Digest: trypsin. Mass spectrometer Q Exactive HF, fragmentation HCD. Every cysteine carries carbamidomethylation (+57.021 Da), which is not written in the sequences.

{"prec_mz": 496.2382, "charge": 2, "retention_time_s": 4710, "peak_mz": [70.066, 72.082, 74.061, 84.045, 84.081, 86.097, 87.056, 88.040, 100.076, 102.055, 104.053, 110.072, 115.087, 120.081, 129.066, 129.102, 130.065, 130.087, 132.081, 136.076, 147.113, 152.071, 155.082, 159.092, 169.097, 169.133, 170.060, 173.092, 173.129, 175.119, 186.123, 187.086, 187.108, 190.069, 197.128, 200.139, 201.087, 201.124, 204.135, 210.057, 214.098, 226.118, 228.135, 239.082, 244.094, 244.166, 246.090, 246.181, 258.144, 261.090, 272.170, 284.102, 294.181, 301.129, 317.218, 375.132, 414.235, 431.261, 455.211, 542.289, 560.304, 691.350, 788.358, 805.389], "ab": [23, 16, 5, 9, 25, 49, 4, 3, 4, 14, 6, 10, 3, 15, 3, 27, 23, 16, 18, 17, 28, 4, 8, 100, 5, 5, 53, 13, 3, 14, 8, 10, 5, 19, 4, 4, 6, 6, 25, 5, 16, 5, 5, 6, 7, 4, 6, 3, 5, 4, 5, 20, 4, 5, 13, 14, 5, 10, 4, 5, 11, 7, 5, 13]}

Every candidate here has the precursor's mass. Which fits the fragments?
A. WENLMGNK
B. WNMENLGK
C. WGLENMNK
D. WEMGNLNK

WNMENLGK, listed as B.

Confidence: 0.99
Fragment matches:
ion	m/z
y1+	147.113
y2+	204.135
y3+	317.218
y4+	431.261
y5+	560.304
y6+	691.350
y7+	805.389
b2+	301.129
y1-H2O+	129.102
y1-NH3+	130.087
y2-H2O+	186.123
y2-NH3+	187.108
y4-NH3+	414.235
y5-H2O+	542.289
y7-NH3+	788.358
b2-NH3+	284.102
internal-NL-CO	200.139
internal-NL	228.135
internal-EN	244.094
internal-NM	246.090
internal-ME	261.090
internal-NME	375.132
E-H2O immonium	84.045
K-NH3 immonium	84.081
L/I immonium	86.097
N immonium	87.056
E immonium	102.055
M immonium	104.053
W immonium	159.092